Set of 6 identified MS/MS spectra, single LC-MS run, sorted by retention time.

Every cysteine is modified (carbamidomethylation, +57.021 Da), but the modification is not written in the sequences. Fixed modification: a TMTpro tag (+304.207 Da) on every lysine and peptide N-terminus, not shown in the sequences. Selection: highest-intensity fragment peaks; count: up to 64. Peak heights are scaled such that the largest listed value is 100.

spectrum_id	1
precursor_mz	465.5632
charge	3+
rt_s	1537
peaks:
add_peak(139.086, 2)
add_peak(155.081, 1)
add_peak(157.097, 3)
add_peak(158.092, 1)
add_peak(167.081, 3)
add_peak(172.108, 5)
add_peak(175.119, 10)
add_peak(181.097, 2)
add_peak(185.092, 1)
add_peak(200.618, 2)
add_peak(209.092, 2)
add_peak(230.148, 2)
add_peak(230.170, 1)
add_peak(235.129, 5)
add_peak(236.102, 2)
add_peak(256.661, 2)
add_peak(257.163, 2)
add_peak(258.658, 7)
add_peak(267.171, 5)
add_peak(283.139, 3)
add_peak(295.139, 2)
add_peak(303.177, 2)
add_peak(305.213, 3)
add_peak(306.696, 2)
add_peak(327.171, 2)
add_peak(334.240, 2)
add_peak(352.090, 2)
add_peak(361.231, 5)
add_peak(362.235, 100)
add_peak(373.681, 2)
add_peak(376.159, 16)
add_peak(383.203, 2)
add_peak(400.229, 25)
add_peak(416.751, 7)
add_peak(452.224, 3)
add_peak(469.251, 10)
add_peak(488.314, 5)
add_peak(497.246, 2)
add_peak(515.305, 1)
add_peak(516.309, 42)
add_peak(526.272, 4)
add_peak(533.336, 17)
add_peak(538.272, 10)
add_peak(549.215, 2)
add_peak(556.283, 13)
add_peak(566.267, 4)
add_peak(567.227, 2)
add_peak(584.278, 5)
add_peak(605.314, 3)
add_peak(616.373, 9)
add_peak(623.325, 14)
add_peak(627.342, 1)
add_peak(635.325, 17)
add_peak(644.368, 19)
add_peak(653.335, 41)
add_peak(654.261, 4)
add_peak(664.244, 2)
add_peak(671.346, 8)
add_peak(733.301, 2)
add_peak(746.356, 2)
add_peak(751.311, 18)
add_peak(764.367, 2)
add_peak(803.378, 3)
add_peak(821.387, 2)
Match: GPGQPSS(ph)PQR, 99%
Assigned peaks:
y_1+ +R: 175.119
y_2+ +Q: 303.177
y_3+ +P: 400.229
y_3++: 200.618
y_4+ +S(ph): 567.227
y_5+ +S: 654.261
y_6+ +P: 751.311
y_6++: 376.159
b_1+ +G: 362.235
b_3+ +PG: 516.309
b_4+ +Q: 644.368
y_1-NH3+: 158.092
y_3-NH3+: 383.203
y_4-H3PO4+: 469.251
y_4-H2O+: 549.215
y_4-H3PO4++: 235.129
y_5-H3PO4+: 556.283
y_6-H3PO4+: 653.335
y_6-H2O+: 733.301
y_6-H3PO4++: 327.171
b_4-NH3+: 627.342
a_1+: 334.240
a_3+: 488.314
a_4+: 616.373
internal-PG: 155.081
internal-PS-CO: 157.097
internal-PS-H2O: 167.081
internal-PS: 185.092
internal-PGQ: 283.139
internal-PSS(ph): 352.090
whole tag: 305.213

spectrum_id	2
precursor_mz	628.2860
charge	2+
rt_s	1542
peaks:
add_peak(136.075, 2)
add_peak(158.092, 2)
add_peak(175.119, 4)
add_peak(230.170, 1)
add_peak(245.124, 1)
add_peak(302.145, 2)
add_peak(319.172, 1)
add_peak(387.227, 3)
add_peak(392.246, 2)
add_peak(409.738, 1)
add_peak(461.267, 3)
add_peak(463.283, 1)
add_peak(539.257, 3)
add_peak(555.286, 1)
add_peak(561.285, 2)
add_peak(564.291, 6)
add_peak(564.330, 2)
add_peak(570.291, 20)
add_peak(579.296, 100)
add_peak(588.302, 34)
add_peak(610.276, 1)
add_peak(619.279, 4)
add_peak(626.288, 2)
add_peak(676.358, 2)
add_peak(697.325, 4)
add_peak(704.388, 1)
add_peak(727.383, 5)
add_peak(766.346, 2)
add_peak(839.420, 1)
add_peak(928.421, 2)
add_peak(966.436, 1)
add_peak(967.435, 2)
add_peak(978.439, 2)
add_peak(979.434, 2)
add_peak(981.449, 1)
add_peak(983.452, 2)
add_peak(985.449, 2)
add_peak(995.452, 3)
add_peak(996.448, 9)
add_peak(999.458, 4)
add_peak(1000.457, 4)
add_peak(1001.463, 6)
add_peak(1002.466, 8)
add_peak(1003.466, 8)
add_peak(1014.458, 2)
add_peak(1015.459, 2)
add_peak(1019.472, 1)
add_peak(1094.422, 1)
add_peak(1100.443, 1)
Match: SS(ph)ASGYGSR, 98%
Assigned peaks:
y_1+ +R: 175.119
y_3+ +GS: 319.172
y_5+ +GY: 539.257
y_6+ +S: 626.288
y_7+ +A: 697.325
b_1+ +S: 392.246
y_1-NH3+: 158.092
y_2-NH3+: 245.124
y_3-NH3+: 302.145
y_8-H3PO4+: 766.346
b_2-H3PO4+: 461.267
b_5-H3PO4+: 676.358
b_6-H3PO4+: 839.420
prec-H3PO4++: 579.296
prec-H2O++: 619.279
imm Y: 136.075

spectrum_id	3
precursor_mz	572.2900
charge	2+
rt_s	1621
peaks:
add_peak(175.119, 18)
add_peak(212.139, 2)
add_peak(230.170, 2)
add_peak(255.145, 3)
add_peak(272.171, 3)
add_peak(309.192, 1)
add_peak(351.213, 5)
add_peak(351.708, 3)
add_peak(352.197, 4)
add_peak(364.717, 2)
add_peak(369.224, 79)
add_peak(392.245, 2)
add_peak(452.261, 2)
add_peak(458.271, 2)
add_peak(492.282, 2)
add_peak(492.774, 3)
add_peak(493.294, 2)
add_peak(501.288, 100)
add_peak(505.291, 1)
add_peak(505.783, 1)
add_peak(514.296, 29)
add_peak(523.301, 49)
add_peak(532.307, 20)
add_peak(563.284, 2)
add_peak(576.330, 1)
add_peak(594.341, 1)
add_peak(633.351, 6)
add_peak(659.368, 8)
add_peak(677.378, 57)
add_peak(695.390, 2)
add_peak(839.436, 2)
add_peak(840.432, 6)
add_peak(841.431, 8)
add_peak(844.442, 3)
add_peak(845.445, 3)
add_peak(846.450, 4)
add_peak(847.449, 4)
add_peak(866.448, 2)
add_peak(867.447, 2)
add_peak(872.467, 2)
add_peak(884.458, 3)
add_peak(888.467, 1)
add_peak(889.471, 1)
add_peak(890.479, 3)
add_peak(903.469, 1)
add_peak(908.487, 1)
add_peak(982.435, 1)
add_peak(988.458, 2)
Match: STTT(ph)PPR, 99%
Assigned peaks:
y_1+ +R: 175.119
y_2+ +P: 272.171
y_3+ +P: 369.224
b_1+ +S: 392.245
b_2+ +T: 493.294
b_3+ +T: 594.341
y_2-NH3+: 255.145
y_3-H2O+: 351.213
y_3-NH3+: 352.197
y_4-H3PO4+: 452.261
b_3-H2O+: 576.330
b_4-H3PO4+: 677.378
prec-H3PO4++: 523.301
prec-H2O++: 563.284

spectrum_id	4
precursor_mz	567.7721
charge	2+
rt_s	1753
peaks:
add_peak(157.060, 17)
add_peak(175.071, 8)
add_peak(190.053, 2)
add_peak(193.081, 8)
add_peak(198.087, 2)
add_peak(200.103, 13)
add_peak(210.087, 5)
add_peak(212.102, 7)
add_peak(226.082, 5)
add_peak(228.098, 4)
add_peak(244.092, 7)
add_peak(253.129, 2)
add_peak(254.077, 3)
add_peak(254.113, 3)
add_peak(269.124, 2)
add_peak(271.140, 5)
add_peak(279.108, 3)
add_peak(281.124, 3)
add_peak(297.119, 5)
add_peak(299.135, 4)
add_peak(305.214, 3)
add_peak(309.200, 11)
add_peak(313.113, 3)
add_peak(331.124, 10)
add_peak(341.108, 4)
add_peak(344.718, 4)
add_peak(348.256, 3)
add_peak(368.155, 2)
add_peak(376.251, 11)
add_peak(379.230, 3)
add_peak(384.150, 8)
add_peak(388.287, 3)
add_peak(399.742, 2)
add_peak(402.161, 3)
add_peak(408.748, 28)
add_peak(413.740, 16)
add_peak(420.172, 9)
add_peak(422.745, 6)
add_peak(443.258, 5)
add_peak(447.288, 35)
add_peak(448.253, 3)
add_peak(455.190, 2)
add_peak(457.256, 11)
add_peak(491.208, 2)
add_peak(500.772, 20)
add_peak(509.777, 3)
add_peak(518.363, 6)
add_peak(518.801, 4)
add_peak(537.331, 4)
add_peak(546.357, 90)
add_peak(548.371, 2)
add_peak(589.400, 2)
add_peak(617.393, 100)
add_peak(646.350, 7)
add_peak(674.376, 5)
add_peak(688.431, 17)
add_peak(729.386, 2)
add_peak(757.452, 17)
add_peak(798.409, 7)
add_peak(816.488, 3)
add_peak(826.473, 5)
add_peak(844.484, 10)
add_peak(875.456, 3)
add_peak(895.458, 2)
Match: AAVAAS(ph)SSS, 85% or AAVAASSSS(ph), 5% or AAVAASS(ph)SS, 5%
The site of the modification is ambiguous.
Assigned peaks (first sequence):
y_2+ +SS: 193.081
b_1+ +A: 376.251
b_2+ +A: 447.288
b_3+ +V: 546.357
b_4+ +A: 617.393
b_5+ +A: 688.431
y_2-H2O+: 175.071
y_5-H3PO4+: 420.172
y_6-H3PO4+: 491.208
b_6-H3PO4+: 757.452
b_7-H3PO4+: 844.484
a_1+: 348.256
a_3+: 518.363
a_4+: 589.400
whole tag: 305.214

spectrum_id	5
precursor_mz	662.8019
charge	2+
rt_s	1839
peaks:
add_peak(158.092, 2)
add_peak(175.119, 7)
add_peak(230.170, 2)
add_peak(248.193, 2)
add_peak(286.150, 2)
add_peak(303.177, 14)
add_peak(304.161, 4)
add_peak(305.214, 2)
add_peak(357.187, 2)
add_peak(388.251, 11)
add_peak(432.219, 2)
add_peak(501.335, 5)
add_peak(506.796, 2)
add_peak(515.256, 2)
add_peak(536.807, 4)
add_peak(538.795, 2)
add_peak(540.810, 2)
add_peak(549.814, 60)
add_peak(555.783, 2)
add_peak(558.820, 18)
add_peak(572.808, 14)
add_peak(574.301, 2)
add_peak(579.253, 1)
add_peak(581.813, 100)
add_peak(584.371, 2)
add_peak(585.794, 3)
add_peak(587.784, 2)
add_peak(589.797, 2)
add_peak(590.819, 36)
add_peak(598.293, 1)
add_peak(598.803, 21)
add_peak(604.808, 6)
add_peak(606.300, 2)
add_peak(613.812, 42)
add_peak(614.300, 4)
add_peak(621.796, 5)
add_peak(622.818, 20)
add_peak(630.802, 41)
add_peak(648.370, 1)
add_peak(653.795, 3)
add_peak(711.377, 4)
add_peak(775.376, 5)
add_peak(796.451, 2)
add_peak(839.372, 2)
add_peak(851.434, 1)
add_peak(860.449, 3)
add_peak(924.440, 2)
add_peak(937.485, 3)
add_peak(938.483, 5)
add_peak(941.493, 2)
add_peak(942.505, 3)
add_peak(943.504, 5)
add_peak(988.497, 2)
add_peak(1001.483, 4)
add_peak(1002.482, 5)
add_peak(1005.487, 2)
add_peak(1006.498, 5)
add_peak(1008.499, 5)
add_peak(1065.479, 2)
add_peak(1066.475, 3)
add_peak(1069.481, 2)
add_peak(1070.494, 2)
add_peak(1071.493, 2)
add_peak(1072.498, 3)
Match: T(ph)LM(ox)M(ox)EQR, 99%
Assigned peaks:
y_1+ +R: 175.119
y_2+ +Q: 303.177
y_3+ +E: 432.219
y_4+ +M(ox): 579.253
y_6+ +LM(ox): 839.372
y_1-NH3+: 158.092
y_2-NH3+: 286.150
y_4-CH4SO+: 515.256
y_6-CH4SO+: 775.376
b_2-H3PO4+: 501.335
b_3-H3PO4+: 648.370
b_5-H3PO4+: 924.440
prec-H3PO4++: 613.812
prec-CH4SO++: 630.802
prec-H2O++: 653.795
whole tag: 305.214

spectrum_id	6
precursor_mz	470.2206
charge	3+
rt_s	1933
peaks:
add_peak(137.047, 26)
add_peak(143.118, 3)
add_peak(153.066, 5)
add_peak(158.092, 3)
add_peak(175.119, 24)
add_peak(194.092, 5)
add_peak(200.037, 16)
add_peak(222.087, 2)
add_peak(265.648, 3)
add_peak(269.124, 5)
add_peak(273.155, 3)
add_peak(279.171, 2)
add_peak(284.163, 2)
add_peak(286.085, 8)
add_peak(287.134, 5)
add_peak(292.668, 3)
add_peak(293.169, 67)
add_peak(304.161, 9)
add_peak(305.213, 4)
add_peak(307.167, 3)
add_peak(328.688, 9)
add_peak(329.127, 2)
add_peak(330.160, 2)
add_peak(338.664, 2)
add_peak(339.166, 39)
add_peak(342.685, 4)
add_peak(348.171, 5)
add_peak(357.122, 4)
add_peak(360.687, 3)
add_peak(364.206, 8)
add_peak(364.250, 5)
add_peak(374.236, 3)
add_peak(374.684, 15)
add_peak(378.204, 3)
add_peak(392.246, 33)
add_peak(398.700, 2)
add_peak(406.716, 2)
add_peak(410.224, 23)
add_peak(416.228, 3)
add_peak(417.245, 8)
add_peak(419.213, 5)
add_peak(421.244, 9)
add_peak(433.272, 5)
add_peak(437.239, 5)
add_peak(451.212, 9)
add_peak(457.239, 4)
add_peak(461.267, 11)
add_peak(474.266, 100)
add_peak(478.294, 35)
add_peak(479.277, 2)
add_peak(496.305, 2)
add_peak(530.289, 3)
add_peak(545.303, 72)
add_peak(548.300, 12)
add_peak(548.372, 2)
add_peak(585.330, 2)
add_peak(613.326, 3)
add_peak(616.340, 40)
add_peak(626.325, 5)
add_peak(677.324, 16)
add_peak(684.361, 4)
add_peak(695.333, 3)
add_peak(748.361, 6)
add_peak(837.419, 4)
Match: SSS(ph)M(ox)AAGLER, 90% or SS(ph)SM(ox)AAGLER, 10%
The site of the modification is ambiguous.
Assigned peaks (first sequence):
y_1+ +R: 175.119
y_2+ +E: 304.161
y_3+ +L: 417.245
y_4+ +G: 474.266
y_5+ +A: 545.303
y_5++: 273.155
y_6+ +A: 616.340
b_1+ +S: 392.246
b_2+ +S: 479.277
y_1-NH3+: 158.092
y_2-NH3+: 287.134
y_4-NH3+: 457.239
b_2-H2O+: 461.267
b_3-H3PO4+: 548.300
b_4-H3PO4+: 695.333
a_1+: 364.250
whole tag: 305.213

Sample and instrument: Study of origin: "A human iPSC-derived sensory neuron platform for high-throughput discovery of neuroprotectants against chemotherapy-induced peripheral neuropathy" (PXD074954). Origin (species): Homo sapiens. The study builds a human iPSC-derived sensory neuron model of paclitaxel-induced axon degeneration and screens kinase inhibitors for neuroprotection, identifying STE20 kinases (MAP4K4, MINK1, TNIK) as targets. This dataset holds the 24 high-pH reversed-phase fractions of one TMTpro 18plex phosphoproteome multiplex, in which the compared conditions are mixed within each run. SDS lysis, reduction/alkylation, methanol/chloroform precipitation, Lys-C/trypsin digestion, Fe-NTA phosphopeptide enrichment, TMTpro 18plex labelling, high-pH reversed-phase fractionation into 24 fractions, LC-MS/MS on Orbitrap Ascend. Conditions of this sample: run type: fraction series; extract: Fe-NTA phosphopeptide enrichment; fraction: 8. The protease used was trypsin. Fragmentation by HCD; spectra measured on Orbitrap Ascend.